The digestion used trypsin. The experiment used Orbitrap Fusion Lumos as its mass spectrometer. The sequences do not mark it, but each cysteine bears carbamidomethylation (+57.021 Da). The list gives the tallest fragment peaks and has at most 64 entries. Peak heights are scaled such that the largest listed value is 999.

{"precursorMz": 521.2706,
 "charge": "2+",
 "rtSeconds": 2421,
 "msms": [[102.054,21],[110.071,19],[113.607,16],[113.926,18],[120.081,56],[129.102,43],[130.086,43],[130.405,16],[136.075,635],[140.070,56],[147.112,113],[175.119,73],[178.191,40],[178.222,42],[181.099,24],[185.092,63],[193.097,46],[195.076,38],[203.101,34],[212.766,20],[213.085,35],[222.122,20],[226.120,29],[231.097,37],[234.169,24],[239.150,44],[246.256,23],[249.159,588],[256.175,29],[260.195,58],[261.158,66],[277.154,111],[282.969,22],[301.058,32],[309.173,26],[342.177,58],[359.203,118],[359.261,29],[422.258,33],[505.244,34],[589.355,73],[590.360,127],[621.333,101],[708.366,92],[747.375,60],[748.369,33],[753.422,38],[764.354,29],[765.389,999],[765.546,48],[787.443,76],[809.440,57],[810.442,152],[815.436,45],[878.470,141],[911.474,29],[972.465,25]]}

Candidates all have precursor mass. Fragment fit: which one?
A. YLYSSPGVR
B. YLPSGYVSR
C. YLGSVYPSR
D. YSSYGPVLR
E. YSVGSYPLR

Answer: C, YLGSVYPSR. Totals of matched b and y ions: 4 for A, 4 for B, 7 for C, 2 for D and 2 for E.

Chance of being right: 99%
Fragment annotation: y(1) (175.119); y(3) (359.203); y(5) (621.333); y(6) (708.366); y(7) (765.389); y(8) (878.470); b(2) (277.154); y(3)-17 (342.177); y(4)-17 (505.244); y(7)-18 (747.375); a(2) (249.159); int PS (185.092); immonium Y (136.075)